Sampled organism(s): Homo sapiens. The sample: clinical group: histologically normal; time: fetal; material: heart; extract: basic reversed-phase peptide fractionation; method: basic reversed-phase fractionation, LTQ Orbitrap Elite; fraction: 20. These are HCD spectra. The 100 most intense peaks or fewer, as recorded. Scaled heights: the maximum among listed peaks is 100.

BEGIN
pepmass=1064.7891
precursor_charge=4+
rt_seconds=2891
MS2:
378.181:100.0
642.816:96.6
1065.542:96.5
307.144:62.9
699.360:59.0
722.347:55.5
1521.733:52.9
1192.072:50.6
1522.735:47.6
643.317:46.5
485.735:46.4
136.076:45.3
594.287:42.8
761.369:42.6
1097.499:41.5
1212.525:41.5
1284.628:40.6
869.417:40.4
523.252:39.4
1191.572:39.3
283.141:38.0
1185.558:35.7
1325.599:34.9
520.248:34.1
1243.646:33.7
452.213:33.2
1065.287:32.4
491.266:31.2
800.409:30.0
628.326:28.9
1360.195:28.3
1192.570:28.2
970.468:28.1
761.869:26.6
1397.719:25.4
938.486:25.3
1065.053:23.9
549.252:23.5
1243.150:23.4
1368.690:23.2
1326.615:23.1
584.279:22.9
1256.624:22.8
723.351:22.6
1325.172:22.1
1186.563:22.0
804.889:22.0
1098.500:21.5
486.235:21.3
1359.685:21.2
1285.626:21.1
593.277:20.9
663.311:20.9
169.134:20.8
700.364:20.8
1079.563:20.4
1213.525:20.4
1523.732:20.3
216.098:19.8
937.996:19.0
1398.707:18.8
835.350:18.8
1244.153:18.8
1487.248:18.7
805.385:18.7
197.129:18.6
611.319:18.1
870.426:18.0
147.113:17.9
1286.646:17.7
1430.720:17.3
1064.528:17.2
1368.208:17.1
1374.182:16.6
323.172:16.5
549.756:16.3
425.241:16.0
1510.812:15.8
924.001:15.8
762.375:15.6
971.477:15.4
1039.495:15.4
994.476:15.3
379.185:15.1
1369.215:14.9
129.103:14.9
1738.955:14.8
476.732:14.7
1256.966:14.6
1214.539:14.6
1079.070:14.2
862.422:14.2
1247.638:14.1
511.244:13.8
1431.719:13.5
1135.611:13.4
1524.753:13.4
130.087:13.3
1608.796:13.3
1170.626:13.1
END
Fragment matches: {"147.113": "y1+", "307.144": "y2+", "378.181": "y3+", "491.266": "y4+", "628.326": "y5+", "699.360": "y6+", "800.409": "y7+", "1097.499": "y9+", "549.252": "y9++", "1212.525": "y10+", "1325.599": "y11+", "663.311": "y11++", "1521.733": "y13+", "761.369": "y13++", "804.889": "y14++", "1191.572": "y22++", "323.172": "b3+", "452.213": "b4+", "523.252": "b5+", "594.287": "b6+", "722.347": "b7+", "869.417": "b8+", "970.468": "b9+", "1185.558": "b11+", "1284.628": "b12+", "1397.719": "b13+", "1510.812": "b14+", "937.996": "b17++", "1079.070": "b20++", "1135.611": "b21++", "1243.150": "b24++", "1368.208": "b26++", "129.103": "y1-H2O+", "130.087": "y1-NH3+", "1039.495": "b10-H2O+", "1359.685": "b26-NH3++", "1256.624": "a12+", "169.134": "PV-CO internal", "197.129": "PV internal", "216.098": "SQ internal", "283.141": "PGQ internal", "425.241": "PVID internal", "136.076": "Imm-Y", "379.185": "y3+ iso1", "549.756": "y9++ iso1", "700.364": "y6+ iso1", "723.351": "b7+ iso1", "761.869": "y13++ iso1", "762.375": "y13++ iso2", "805.385": "y14++ iso1", "870.426": "b8+ iso1", "971.477": "b9+ iso1", "1079.563": "b20++ iso1", "1098.500": "y9+ iso1", "1186.563": "b11+ iso1", "1192.072": "y22++ iso1", "1192.570": "y22++ iso2", "1213.525": "y10+ iso1", "1214.539": "y10+ iso2", "1243.646": "b24++ iso1", "1244.153": "b24++ iso2", "1285.626": "b12+ iso1", "1360.195": "b26-NH3++ iso1", "1522.735": "y13+ iso1", "1523.732": "y13+ iso2"}
Proposed peptide: PPQEAAQFTSQVIILNHPGQISAGYSPVIDC(cam)HTAHIAC(cam)K
Chance of being right: 99%
Lower-ranked matches: nothing close
Chemical formula: C187H291N53O57S2; Error: +7.8 ppm; Matched intensity: 68%; Source protein: Elongation factor 1-alpha 2 (EEF1A2, Q05639); Observed mass: 4255.127 Da; Order taken from the database: P1-Q3, S10-Q11, L15-H17, P18-Q20, S22-G24, P27-V28, C31-H32